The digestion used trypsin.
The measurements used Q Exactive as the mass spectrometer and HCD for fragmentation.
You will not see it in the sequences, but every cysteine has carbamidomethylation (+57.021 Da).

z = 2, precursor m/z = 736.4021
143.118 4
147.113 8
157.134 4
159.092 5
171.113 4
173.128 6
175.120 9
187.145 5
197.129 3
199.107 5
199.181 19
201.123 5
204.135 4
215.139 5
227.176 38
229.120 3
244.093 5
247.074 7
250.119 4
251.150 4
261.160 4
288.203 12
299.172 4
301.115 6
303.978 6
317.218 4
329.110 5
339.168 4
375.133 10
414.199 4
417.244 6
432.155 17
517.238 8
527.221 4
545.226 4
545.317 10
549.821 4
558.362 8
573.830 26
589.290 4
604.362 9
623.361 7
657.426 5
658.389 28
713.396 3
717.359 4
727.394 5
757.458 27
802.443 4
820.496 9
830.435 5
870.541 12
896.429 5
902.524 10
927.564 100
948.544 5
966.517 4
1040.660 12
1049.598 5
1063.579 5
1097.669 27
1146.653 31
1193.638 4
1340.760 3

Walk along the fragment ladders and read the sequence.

The neutral mass of the precursor (m/z 736.4021, 2+) is 1470.790 Da.

The y series goes from the C-terminus, and its starting value is water plus a proton (19.018):
y1 175.120: +156.102 = R
y2 288.203: +113.083 = L/I
y3 417.244: +129.041 = E
y5 658.389: +241.145 = a gap (could be L/I + Q, in either order)
y6 757.458: +99.069 = V
y7 870.541: +113.083 = L/I
y8 927.564: +57.023 = G
y10 1097.669: +170.105 = a gap (could be A + V, or G + L/I, in either order)
y12 1340.760: +243.091 = a gap (could be D + Q, or E + N, or G + W, in either order)
Last y ion to MH+: 131.04 = M

b ions in order from the N-terminus, measured from a proton (1.007):
b2 247.074: +246.067 = a gap (could be D + M, in either order)
b3 375.133: +128.059 = Q
b4 432.155: +57.022 = G

b 247.074 plus y 1340.760 differs from the neutral mass plus two protons by 115.03 = D
b 432.155 plus y 927.564 differs from the neutral mass plus two protons by 113.09 = L/I

Reading, N- to C-terminus: MDQGLGLV<241.145>ELR (unresolved stretches are given as masses). Each L may be isoleucine.

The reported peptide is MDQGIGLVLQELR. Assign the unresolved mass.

The gap of 241.145 is LQ, calculated 241.143.
Peptide mass: 1470.786 Da (calculated).

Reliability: 99%
Marked peaks:
- GI-CO internal, 143.12
- GI internal, 171.11
- y1+, 175.12
- DQ internal, 244.09
- b2+, 247.07
- y2+, 288.20
- QGI internal, 299.17
- DQG internal, 301.12
- b3+, 375.13
- DQGI internal, 414.20
- y3+, 417.24
- b4+, 432.16
- y11-H2O++, 604.36
- y5+, 658.39
- parent-H2O++, 727.39
- y6+, 757.46
- y7+, 870.54
- y8+, 927.56
- y10+, 1097.67
- y12+, 1340.76
Further peaks fit a co-eluting peptide: LLVPTQYVGAIIGK, charge 2, m/z 736.45; its peaks: y1+ 147.11, y2+ 204.14, b2+ 227.18, y3+ 317.22, y6+ 558.36, y7+ 657.43, y8+ 820.50, y10+ 1049.60, y11+ 1146.65